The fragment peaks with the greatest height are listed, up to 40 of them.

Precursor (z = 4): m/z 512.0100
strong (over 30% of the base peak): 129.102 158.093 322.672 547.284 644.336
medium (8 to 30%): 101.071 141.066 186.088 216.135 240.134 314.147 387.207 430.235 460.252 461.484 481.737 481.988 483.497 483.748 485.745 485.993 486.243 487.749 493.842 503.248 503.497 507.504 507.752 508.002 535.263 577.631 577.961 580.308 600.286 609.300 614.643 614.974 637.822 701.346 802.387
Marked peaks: 460.252 is y4 | 547.284 is y5 +S | 644.336 is y6 +P | 322.672 is y6++ | 430.235 is y8++ +SK | 487.749 is y9++ +D | 580.308 is y11++ +GK | 387.207 is y11+++ | 637.822 is y12++ +N(+0.98) | 802.387 is y15++ +SNQ | 535.263 is y15+++ | 577.961 is y16+++ +K | 483.497 is y18++++ +AQ | 186.088 is b2 +NA | 314.147 is b3 +Q | 701.346 is b13++ | 158.093 is a2 | 507.504 is precursor-H2O++++ | 507.752 is precursor-NH3++++ | 216.135 is int. KS | 101.071 is Imm-Q | 483.748 is y18++++ isotope | 508.002 is precursor-NH3++++ isotope
Call: NAQKSNQN(+0.98)GKDSKPSSTPR
Match confidence: 65%
Also possible: NAQKSNQNGKDSKPSSTPR isolated at M+1 (20%)
Source protein: Nucleophosmin (NPM1, P06748); Precursor neutral mass: 2044.011 Da

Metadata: The specimen is from Homo sapiens. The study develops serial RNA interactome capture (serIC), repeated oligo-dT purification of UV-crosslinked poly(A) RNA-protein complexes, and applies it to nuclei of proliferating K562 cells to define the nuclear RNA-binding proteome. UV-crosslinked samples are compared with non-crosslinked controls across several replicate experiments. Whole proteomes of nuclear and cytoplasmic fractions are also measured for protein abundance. Recorded for this sample: strain: K562; material: nuclear fraction; extract: total protein; method: nanoLC-MS/MS Q Exactive Plus, data-dependent. Proteolysis: trypsin. The fragmentation method was HCD.